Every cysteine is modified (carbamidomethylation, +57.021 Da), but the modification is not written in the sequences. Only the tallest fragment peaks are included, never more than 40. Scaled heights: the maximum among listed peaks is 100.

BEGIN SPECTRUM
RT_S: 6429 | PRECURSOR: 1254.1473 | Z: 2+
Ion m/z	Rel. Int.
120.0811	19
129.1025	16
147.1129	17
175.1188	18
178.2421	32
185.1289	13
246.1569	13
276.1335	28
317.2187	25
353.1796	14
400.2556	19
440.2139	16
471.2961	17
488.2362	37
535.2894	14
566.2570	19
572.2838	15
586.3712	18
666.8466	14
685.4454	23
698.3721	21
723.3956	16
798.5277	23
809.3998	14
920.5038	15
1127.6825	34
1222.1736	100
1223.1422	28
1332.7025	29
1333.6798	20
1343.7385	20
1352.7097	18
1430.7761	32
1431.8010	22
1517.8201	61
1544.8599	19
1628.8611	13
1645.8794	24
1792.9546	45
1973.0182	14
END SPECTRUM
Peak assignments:
  175.12 y1
  246.16 y2
  586.37 y5
  685.45 y6
  798.53 y7
  1127.68 y10
  1343.74 y12
  1430.78 y13
  1517.82 y14
  1645.88 y15
  1792.95 y16
  1628.86 y15-NH3
  353.18 b4-H2O
  440.21 b5-H2O
  120.08 imm. F
Putative peptide: ELGASGSIFQSSTDSEIIVNLIAR
Estimated probability: 90%
Could also be: none in contention
Formula: C108H179N29O39
Error: -4.6 ppm
Intensity explained: 39%
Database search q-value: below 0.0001
Measured neutral mass: 2506.280 Da
Order not shown by the fragments: E1-I8, T13-D14, S15-I17, N20-I22

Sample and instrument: Organism of origin: Moorella thermoacetica ATCC 39073. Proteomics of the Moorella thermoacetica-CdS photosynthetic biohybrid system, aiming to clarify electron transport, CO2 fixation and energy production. For digestion, trypsin was used. Recorded with HCD fragmentation (instrument: Orbitrap Fusion Lumos).